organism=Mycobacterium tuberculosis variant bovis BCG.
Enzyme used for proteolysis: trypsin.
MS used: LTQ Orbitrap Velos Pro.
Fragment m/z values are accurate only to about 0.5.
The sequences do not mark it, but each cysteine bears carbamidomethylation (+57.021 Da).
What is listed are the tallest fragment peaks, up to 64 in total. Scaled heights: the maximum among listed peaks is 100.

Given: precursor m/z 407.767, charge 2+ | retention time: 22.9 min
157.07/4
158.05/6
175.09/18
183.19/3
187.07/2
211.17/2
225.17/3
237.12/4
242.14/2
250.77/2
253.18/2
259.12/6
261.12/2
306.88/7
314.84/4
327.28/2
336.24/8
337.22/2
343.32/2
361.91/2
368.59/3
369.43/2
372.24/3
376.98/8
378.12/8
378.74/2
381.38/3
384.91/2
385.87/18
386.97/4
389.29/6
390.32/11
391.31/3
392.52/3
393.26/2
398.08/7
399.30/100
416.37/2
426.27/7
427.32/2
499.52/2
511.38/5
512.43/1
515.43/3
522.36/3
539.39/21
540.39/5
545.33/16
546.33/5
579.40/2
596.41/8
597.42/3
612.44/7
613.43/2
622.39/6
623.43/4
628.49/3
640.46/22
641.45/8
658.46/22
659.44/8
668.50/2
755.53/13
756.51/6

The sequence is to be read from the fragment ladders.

Converting the precursor at m/z 407.767 (2+) to neutral mass gives 813.519 Da.

y series, read from the C-terminus, beginning at water plus a proton (19.018):
y1 175.09: +156.07 = R
y3 389.29: +214.20 = maybe D + V, or L/I + T; order not shown
y(n) 545.33: +156.04 = maybe R, or G + V; order not shown
y(n) 658.46: +113.13 = L/I
MH+ - last y ion: 156.07 = R

From a start of one proton (1.007), the b ions read from the N-terminal end:
b(n) 426.27: +425.26 = a gap (residues unknown)
b(n) 539.39: +113.12 = L/I
b(n) 640.46: +101.07 = T
Mass difference, last b ion to MH+ minus H2O: 156.06 = R

These steps get as far as RL{156.04}LTR, leaving the gaps open. Each L may be isoleucine.

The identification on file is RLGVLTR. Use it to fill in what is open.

156.04: GV, 156.090 by calculation
Whole peptide: calculated 813.518 Da, measured 813.519.

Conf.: firm
Peak annotations: y(6) at 658.46, b(6) at 640.46, b(5) at 539.39, y(1) at 175.09, y(5) at 545.33, y(6) M+1 at 659.44, b(4) at 426.27, a(6) at 612.44, y(2)-NH3 at 259.12, y(3) at 389.29, b(6)-H2O at 622.39, y(5) M+1 at 546.33, b(5) M+1 at 540.39, a(5) at 511.38, b(5)-NH3 at 522.36, y(3)-NH3 at 372.24, b(4) M+1 at 427.32